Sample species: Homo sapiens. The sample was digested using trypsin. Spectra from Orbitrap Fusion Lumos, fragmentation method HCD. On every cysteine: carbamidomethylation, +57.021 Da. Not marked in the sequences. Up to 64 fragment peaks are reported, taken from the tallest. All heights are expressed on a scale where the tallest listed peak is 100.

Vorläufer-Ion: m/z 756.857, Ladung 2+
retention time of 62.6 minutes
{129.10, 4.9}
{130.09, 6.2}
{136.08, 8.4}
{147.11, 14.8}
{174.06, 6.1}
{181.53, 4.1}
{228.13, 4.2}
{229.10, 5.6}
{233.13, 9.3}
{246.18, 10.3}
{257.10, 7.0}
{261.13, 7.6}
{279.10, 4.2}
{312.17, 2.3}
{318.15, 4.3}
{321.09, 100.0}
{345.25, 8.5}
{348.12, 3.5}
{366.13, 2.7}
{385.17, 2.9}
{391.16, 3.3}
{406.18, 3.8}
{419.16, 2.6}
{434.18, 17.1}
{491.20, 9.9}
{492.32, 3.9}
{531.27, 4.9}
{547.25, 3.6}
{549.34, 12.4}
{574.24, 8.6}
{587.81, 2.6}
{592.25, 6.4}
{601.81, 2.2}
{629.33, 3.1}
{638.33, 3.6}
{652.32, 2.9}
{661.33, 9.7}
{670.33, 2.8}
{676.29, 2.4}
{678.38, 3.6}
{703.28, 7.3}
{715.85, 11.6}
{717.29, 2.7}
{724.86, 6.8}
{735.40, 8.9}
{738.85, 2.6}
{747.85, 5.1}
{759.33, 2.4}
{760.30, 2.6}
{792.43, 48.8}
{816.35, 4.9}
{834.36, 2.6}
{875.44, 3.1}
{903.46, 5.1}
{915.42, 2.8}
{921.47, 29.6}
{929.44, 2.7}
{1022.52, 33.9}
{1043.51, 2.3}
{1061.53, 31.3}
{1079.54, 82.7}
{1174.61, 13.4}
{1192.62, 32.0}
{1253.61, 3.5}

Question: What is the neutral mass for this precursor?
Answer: The calculation (m/z − 1.00728) × 2 returns 1511.699 Da.

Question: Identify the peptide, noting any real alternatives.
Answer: (+42.01)-MM(+15.99)LGTEGGEGFVVK, 0.98

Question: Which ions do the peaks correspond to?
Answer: 129.10: y1-18, 130.09: y1-17, 147.11: y1, 174.06: b1, 233.13: int(M(+15.99)L-28), 246.18: y2, 257.10: b2-64, 261.13: int(M(+15.99)L), 318.15: int(M(+15.99)LG), 321.09: b2, 345.25: y3, 391.16: int(GEGF), 406.18: a3, 434.18: b3, 491.20: b4, 492.32: y4, 531.27: y11-18^2, 549.34: y5, 574.24: b5-18, 587.81: y12-18^2, 592.25: b5, 638.33: y13-64^2, 661.33: y13-18^2, 670.33: y13^2, 678.38: y6, 703.28: b6-18, 724.86: p-64^2, 735.40: y7, 747.85: p-18^2, 760.30: b7-18, 792.43: y8, 903.46: y9-18, 921.47: y9, 1022.52: y10, 1061.53: y11-18, 1079.54: y11, 1174.61: y12-18, 1192.62: y12